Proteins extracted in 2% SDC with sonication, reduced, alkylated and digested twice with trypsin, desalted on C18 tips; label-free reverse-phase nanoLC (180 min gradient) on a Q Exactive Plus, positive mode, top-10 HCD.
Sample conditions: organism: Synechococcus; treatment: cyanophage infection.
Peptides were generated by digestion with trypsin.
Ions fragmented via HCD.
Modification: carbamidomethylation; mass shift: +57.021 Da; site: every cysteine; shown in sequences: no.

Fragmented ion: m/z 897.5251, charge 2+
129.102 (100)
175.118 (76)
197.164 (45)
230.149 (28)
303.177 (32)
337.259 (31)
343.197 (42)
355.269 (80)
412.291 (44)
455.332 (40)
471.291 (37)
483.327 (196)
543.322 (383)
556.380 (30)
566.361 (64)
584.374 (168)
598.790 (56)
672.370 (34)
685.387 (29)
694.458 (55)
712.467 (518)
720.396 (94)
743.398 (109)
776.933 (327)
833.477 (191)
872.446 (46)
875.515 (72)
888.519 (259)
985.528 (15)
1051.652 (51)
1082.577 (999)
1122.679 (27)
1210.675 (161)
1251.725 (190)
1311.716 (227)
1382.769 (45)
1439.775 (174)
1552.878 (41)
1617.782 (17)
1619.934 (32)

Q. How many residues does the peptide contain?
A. 17 residues.

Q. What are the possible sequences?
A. {"KLIGATKPLEAEPGTIR": "99%"}

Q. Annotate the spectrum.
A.
ion	m/z
y1 +R	175.118
y5	543.322
y6 +E	672.370
y7 +A	743.398
y8 +E	872.446
y9 +L	985.528
y10 +P	1082.577
y11 +K	1210.675
y12 +T	1311.716
y13 +A	1382.769
y14 +G	1439.775
y14^2+	720.396
y15 +I	1552.878
y15^2+	776.933
y16^2+ +L	833.477
b3 +KLI	355.269
b4 +G	412.291
b5 +A	483.327
b6 +T	584.374
b7 +K	712.467
b10 +PLE	1051.652
b11 +A	1122.679
b12 +E	1251.725
b16	1619.934
b3-H2O	337.259
b6-H2O	566.361
b7-H2O	694.458
a5	455.332
a6	556.380
prec-H2O^2+	888.519
internal TK	230.149
internal IGAT	343.197

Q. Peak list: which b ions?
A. b3, b4, b5, b6, b7, b10, b11, b12 and b16.

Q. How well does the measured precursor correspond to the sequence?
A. The calculated value is m/z 897.5278, and the resulting error is -3.0 ppm.